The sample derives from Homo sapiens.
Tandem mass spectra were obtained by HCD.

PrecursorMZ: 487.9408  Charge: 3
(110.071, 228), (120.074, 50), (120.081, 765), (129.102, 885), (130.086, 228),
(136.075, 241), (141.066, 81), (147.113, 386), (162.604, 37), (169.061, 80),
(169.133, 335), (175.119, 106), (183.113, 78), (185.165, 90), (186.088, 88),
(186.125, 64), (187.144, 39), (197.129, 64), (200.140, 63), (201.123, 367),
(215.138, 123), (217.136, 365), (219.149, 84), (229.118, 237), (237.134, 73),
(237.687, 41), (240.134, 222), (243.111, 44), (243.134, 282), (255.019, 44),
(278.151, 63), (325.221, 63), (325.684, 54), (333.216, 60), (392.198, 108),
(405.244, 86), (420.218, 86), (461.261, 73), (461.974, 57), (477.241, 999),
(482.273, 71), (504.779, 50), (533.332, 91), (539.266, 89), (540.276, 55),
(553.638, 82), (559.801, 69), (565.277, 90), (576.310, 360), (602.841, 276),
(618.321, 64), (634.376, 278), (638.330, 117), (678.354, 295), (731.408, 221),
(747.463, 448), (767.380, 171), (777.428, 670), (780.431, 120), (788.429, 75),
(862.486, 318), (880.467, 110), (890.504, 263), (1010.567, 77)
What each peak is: imm(F) = 120.081, y1-H2O = 129.102, y1-NH3 = 130.086, y1 = 147.113, b2-H2O = 240.134, y2 = 278.151, internal KPV = 325.221, y3 = 392.198, prec-NH3+++ = 482.273, y8++ = 504.779, y4 = 539.266, y10++ = 602.841, y5 = 638.330, prec++ = 731.408, y6 = 767.380, y7 = 880.467
Sequences that fit:
1. EKPVKLEVFNMK, 0.99
Modifications: none
Share of listed intensity explained: 32%
Cleavages seen: 9 of 11
Protein match: Golgi reassembly-stacking protein 1 (GORASP1, Q9BQQ3)
Residues: 64-75
Protein's organism: Homo sapiens
Observed mass: 1460.801 Da